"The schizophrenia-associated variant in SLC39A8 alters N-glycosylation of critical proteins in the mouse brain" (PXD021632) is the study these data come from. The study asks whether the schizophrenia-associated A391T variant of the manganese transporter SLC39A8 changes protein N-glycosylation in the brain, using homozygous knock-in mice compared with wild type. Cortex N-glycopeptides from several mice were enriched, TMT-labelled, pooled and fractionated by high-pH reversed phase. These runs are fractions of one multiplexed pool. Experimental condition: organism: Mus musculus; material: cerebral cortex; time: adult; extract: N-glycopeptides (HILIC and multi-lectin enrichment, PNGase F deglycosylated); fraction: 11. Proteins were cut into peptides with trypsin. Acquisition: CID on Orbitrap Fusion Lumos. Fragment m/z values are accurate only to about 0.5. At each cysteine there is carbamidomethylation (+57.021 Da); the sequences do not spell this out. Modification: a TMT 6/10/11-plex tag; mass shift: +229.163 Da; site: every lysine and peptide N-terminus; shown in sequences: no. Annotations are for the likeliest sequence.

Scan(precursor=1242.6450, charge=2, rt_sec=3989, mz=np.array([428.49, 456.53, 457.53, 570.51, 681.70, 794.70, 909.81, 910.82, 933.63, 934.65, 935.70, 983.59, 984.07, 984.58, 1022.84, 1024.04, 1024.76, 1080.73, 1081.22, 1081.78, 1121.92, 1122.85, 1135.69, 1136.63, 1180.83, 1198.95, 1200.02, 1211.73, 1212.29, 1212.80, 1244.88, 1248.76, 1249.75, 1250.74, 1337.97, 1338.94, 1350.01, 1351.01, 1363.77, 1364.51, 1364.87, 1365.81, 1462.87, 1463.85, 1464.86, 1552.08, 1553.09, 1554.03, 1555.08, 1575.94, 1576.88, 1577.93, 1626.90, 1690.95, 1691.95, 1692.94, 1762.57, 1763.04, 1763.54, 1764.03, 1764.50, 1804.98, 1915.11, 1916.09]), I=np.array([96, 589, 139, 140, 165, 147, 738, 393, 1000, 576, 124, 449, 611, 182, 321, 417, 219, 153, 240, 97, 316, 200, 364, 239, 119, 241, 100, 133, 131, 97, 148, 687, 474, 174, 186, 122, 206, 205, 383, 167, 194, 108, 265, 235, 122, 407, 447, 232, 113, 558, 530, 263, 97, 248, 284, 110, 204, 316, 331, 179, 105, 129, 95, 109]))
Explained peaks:
mz,ion
570.51,y4
933.63,y7 +SFE
1135.69,y9 +SD
1248.76,y10 +I
1363.77,y11 +N[Deamidated]
1462.87,y12 +V
1575.94,y13 +I
1690.95,y14 +D
456.53,b2 +LL
681.70,b4 +PQ
794.70,b5 +I
909.81,b6 +D
1022.84,b7 +I
1121.92,b8 +V
1350.01,b10 +N[Deamidated]I
1552.08,b12 +SD
428.49,a2
1915.11,y16-NH3 or b15
457.53,b2+i
910.82,b6+i
934.65,y7+i
1122.85,b8+i
1136.63,y9+i
1249.75,y10+i
1351.01,b10+i
1463.85,y12+i
1553.09,b12+i
1576.88,y13+i
1691.95,y14+i
Top hit: LLPQIDIVN[Deamidated]ISDSFEMTYR (very likely, 95%)
Elemental formula: C109[13C]4H179N24[15N]O35S; Calculated monoisotopic mass: 2483.2821 Da; Precursor error: -2.7 ppm; Explained intensity: 61%; Backbone bonds with an ion: 10 of 18; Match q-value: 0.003; Neutral mass: 2483.275 Da